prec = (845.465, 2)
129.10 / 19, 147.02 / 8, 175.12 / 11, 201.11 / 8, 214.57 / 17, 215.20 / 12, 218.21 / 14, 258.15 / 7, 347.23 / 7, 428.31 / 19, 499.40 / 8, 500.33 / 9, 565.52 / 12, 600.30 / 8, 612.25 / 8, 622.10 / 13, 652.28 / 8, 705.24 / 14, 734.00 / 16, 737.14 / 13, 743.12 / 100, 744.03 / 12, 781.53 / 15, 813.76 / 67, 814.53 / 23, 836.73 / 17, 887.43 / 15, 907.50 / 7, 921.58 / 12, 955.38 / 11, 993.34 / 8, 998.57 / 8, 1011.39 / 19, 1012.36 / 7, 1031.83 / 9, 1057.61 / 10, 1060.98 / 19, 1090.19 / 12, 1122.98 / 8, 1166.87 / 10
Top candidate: KLTGM[Oxidation]ERDLVAIEAK
Confidence: 0.90
Chemical formula: C72H128N20O24S | Calculated monoisotopic mass: 1688.9131 Da | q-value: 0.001 | From protein: Spectrin beta chain, non-erythrocytic 1 (Sptbn1, Q62261) | Location: 997-1011 | Organism: Mus musculus | Observed mass: 1688.915 Da
What each peak is: y1 at 147.02 | y2 at 218.21 | y3 at 347.23 | y7 at 743.12 | y14²⁺ at 781.53 | b13²⁺ at 737.14 | y1-H2O at 129.10 | y2-NH3 at 201.11 | y6-H2O at 612.25 | precursor-H2O²⁺ at 836.73 | y7 M+1 at 744.03

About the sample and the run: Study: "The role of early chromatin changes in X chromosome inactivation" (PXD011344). Sample from Mus musculus. The study examines the order of chromatin and transcription changes during X chromosome loss of activity, induced by doxycycline-driven Xist expression in female mouse embryonic stem cells. To find HDAC3 interaction partners, anti-FLAG immunoprecipitations from endogenously 3xFLAG-tagged HDAC3 cells were compared with untagged parental cells by label-free mass spectrometry, in five replicates each. Sample conditions: strain: TX1072 female embryonic stem cell line or derived clone; material: embryonic stem cell nuclear extract; extract: anti-FLAG immunoprecipitation, on-bead digest. Proteins were proteolysed with trypsin. These are HCD spectra acquired on Orbitrap Fusion. Fragment m/z values are accurate only to about 0.5.